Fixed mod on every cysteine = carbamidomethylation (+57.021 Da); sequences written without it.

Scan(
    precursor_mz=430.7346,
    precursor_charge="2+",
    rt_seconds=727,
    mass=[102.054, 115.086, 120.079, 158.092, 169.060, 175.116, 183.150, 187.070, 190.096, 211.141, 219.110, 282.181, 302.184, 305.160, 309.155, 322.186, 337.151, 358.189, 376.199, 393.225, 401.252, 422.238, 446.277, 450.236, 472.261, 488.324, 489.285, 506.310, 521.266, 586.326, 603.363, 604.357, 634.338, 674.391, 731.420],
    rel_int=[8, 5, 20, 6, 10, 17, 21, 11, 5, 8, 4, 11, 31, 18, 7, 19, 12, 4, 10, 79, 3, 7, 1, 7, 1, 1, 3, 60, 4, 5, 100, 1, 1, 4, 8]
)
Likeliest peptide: EGAPLAFR [firm]
PTMs: none
Monoisotopic mass: 859.4552 Da
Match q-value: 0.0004
Precursor neutral mass: 859.455 Da
Annotation:
- y5, 603.363
- y3, 393.225
- y4, 506.310
- y5^2, 302.184
- immonium F, 120.079
- y2, 322.186
- y2-NH3, 305.160
- y1, 175.116
- b4-H2O, 337.151
- APL internal, 282.181
- b2, 187.070
- y3-NH3, 376.199
- b2-H2O, 169.060
- a1, 102.054
- y7, 731.420
- b5-H2O, 450.236
- y1-NH3, 158.092
- y5-NH3, 586.326
- b6-H2O, 521.266
- y6, 674.391
- y4-NH3, 489.285

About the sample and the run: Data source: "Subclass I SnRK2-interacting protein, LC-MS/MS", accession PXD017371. The sample was sourced from Arabidopsis thaliana. Recorded for this sample: material: seedlings, GFP immunoprecipitate; extract: anti-GFP co-immunoprecipitation. Peptides were generated by digestion with trypsin. Analysis was carried out on TripleTOF 5600.